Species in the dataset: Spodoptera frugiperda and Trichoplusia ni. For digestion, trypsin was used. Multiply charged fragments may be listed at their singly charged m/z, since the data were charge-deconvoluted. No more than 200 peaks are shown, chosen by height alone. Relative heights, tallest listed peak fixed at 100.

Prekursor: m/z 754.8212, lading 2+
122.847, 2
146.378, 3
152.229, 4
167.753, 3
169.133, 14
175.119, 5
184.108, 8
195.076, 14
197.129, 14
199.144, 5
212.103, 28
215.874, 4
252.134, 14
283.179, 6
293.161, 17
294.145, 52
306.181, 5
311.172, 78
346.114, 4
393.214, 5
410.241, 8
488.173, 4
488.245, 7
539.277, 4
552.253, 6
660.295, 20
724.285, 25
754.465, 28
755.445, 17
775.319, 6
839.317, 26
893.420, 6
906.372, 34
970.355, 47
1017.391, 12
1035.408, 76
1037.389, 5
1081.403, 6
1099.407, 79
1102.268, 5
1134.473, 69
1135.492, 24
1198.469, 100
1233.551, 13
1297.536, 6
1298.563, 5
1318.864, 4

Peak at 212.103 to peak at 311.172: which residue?
Between the peaks lies a gap of 99.069, matching valine (V), for which the residue mass is 99.068.

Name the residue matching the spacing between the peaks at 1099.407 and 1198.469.
The peaks are 99.062 apart, matching valine (V) with residue mass 99.068.

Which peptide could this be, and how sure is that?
{"NPVVEMDGDEM[Oxidation]TR": "99%"}

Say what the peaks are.
169.133: internal PV-CO, 175.119: y1, 184.108: a2, 195.076: b2-NH3, 197.129: internal PV, 199.144: internal VV, 212.103: b2, 283.179: a3, 293.161: b3-H2O, 294.145: b3-NH3, 311.172: b3, 393.214: b4-NH3, 410.241: b4, 488.245: y4-CH4SO, 539.277: b5, 552.253: y4, 660.295: y6-CH4SO, 724.285: y6, 775.319: y7-CH4SO, 839.317: y7, 970.355: y8, 1035.408: y9-CH4SO, 1081.403: y9-H2O, 1099.407: y9, 1134.473: y10-CH4SO, 1198.469: y10, 1297.536: y11

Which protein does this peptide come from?
Isocitrate dehydrogenase [NADP] (LOC118262464, A0A2H1WMR5, Spodoptera frugiperda), residues 33 to 45 (shared; other genes: 1).

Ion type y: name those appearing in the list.
y1, y4, y6, y7, y8, y9, y10 and y11.